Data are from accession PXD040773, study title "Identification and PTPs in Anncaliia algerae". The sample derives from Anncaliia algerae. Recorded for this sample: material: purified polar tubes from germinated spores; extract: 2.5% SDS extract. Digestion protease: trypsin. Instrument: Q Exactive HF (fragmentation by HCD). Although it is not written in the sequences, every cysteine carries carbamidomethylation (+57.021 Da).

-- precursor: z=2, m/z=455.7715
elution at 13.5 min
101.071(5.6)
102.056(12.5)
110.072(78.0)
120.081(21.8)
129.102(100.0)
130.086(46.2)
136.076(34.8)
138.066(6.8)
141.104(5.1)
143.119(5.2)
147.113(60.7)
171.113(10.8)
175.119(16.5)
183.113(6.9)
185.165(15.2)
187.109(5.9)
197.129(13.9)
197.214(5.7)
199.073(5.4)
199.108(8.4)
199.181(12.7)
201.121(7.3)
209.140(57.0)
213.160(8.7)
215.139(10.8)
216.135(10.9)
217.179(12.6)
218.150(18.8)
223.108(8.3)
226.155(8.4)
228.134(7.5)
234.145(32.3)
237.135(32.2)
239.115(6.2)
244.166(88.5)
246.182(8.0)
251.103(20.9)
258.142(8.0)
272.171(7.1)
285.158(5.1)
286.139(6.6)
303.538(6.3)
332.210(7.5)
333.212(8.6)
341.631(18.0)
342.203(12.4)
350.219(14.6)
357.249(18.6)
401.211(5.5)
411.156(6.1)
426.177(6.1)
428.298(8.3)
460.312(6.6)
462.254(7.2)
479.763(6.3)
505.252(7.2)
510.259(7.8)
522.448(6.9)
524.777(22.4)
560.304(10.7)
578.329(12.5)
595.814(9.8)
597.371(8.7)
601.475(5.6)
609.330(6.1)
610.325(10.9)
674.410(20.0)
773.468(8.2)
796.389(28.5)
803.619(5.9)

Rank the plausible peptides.
HVLVEVSK (very high, 99%)

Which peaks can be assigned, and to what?
y(1) 147.11 | y(2) 234.15 | y(3) 333.21 | y(4) 462.25 | y(6) 674.41 | b(2) 237.14 | b(3) 350.22 | b(5) 578.33 | y(1)-H2O 129.10 | y(1)-NH3 130.09 | y(2)-H2O 216.14 | b(3)-H2O 332.21 | a(2) 209.14 | internal LVE 342.20 | immonium E 102.06 | immonium H 110.07

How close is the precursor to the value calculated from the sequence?
The mass error is +0.1 ppm, as the calculated m/z is 455.7715.

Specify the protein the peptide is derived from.
protein kinase C (H312_01353, A0A059F270), residues 435 to 442.